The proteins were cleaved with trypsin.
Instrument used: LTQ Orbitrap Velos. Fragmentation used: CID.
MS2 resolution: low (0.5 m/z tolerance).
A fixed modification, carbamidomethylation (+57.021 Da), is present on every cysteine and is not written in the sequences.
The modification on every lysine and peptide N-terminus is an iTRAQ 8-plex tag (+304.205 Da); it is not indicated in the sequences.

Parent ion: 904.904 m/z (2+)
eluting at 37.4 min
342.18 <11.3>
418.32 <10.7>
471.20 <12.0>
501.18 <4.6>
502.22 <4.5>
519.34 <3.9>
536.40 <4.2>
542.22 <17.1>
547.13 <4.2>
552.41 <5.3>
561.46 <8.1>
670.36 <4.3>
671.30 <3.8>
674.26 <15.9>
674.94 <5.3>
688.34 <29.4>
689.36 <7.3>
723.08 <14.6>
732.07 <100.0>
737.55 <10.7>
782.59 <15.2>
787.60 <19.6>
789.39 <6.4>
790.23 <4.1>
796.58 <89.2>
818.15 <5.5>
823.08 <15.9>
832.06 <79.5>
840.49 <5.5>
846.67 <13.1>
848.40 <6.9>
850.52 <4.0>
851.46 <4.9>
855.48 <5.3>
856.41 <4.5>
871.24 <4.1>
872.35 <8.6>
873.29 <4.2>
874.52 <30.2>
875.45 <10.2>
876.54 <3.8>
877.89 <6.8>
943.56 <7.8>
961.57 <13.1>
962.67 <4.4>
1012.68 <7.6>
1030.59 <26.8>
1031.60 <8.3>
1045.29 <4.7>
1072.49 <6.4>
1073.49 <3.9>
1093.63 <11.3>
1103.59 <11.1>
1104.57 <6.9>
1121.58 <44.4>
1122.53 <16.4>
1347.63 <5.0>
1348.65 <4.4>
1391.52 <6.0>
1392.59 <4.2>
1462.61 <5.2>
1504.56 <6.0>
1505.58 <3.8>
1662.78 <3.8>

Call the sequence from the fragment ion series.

With a charge of 2+, the precursor at m/z 904.904 amounts to 1807.793 Da as a neutral molecule.

With water plus a proton (19.018) as the starting point, the y ladder from the C-terminus reads:
y(n) 688.34: +669.32 = a gap of unknown composition
y(n) 848.40: +160.06 = C(+57.02)
y(n) 1072.49: +224.09 = perhaps H + S (order unknown)
y(n) 1391.52: +319.03 = perhaps R + Y (order unknown)
Between the last y ion and the whole peptide (MH+): 417.28 = L/I with the terminal +304.21

The b series is read from the N-terminus and starts from a proton (1.007):
b1 418.32: +417.31 = L/I with the terminal +304.21
b2 519.34: +101.02 = T
b(n) 737.55: +218.21 = perhaps A + F, or A + M(+15.99), or M + S (order unknown)
b(n) 874.52: +136.97 = H
b(n) 961.57: +87.05 = S
b(n) 1121.58: +160.01 = C(+57.02)
b(n) 1347.63: +226.05 = perhaps E + P, or L/I + L/I (order unknown)
b(n) 1462.61: +114.98 = D
b(n) 1662.78: +200.17 = perhaps A + E, or L/I + S, or T + V (order unknown)
The last b ion falls 128.01 short of MH+ minus water, which corresponds to Q

Together the steps give LT{218.21}HSC{226.05}D{200.17}Q, with each open stretch written as its mass. Each L may be isoleucine.

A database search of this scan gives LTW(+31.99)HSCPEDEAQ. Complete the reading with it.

W(+31.99) weighs 218.069, for the gap of 218.21.
PE weighs 226.095, for the gap of 226.05.
EA weighs 200.080, for the gap of 200.17.
Calculated mass 1807.799 Da; observed 1807.793 Da.

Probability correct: 0.90
Identified fragments: 418.32 b1 | 519.34 b2 | 561.46 b6(2+) | 670.36 y6-18 | 688.34 y6 | 689.36 y6 M+1 | 723.08 b9-18(2+) | 732.07 b9(2+) | 737.55 b3 | 787.60 b10-18(2+) | 796.58 b10(2+) | 823.08 b11-18(2+) | 832.06 b11(2+) | 846.67 a4 | 848.40 y7 | 874.52 b4 | 875.45 b4 M+1 | 943.56 b5-18 | 961.57 b5 | 962.67 b5 M+1 | 1072.49 y9 | 1073.49 y9 M+1 | 1093.63 a6 | 1103.59 b6-18 | 1121.58 b6 | 1122.53 b6 M+1 | 1347.63 b8 | 1348.65 b8 M+1 | 1391.52 y11 | 1392.59 y11 M+1 | 1462.61 b9 | 1662.78 b11